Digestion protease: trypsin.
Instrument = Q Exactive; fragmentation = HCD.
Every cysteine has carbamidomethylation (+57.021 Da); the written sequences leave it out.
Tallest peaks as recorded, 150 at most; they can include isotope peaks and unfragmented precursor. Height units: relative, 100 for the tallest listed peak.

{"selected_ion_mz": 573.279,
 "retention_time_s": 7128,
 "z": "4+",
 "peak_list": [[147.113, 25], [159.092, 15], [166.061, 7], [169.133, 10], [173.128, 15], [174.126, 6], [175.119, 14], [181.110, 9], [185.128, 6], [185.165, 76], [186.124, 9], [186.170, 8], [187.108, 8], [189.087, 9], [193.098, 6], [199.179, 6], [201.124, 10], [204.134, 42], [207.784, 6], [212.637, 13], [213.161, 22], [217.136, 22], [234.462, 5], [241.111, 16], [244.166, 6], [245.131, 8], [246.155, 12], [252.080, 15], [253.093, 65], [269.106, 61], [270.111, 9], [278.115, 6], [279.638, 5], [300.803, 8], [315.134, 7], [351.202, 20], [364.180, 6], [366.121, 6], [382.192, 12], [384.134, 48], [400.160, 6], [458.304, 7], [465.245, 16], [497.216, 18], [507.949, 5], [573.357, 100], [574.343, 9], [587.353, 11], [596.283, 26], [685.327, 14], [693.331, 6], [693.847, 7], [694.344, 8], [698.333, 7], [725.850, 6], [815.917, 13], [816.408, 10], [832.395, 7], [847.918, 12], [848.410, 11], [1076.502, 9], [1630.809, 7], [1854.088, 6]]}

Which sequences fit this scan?
1. VIMHDPFAM[Oxidation]RPFFGYNFGK (0.99)

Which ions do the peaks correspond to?
y1+ = 147.113; y2+ = 204.134; y3+ = 351.202; y4+ = 465.245; y6+ = 685.327; y7+ = 832.395; y9+ = 1076.502; y12++ = 725.850; y14++ = 847.918; b2+ = 213.161; b5+ = 596.283; b6+ = 693.331; y2-H2O+ = 186.124; y2-NH3+ = 187.108; y12-CH4SO++ = 693.847; y14-CH4SO+ = 1630.809; a2+ = 185.165; internal IMH = 382.192; internal MHD = 384.134; internal IMHD = 497.216; a2+ M+1 = 186.170; y12-CH4SO++ M+1 = 694.344

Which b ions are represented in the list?
b2, b5 and b6.

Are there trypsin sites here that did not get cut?
No, none.

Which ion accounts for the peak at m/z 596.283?
m/z: 596.283 | Ion: b5+ | Description: the first 5 residues (VIMHD), charge 1+

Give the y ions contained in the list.
y1, y2, y3, y4, y6, y7, y9, y12 and y14.